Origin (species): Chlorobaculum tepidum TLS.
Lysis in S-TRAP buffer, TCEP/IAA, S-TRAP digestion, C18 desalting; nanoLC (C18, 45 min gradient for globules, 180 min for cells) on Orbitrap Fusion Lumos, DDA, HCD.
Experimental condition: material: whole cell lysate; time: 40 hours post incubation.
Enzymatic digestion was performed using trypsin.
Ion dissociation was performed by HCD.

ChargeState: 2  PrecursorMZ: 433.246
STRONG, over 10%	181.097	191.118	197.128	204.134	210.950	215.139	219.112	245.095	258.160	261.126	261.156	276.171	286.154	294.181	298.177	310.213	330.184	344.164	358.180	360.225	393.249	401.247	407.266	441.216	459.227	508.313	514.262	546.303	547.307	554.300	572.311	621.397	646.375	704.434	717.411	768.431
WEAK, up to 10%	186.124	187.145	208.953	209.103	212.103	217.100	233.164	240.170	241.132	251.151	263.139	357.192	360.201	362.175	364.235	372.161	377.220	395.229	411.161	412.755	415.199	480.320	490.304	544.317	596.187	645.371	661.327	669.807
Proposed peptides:
#1 PM[+15.9949]ITIFK (99%)
Modifications: oxidation on M2; Theoretical neutral mass: 864.4779 Da; Bonds covered: 5 of 6; Protein: Zeta-carotene desaturase (CT1414, Q8KCK1); Location: 185-191; Protein's organism: Chlorobaculum tepidum; Observed mass: 864.477 Da; Order taken from the database: F6-K7
Fragment annotation: 245.095 -> b2+, 294.181 -> y2+, 441.216 -> b4-H2O+, 704.434 -> y6-CH4SO+, 358.180 -> b3+, 508.313 -> y4+, 459.227 -> b4+, 181.097 -> b2-CH4SO+, 621.397 -> y5+, 401.247 -> precursor-CH4SO++, 768.431 -> y6+, 554.300 -> b5-H2O+, 276.171 -> y2-H2O+, 344.164 -> internal M[+15.9949]IT-H2O, 572.311 -> b5+, 407.266 -> y3+, 330.184 -> a3+, 395.229 -> b4-CH4SO+, 544.317 -> a5+, 490.304 -> y4-H2O+, 217.100 -> a2+, 362.175 -> internal M[+15.9949]IT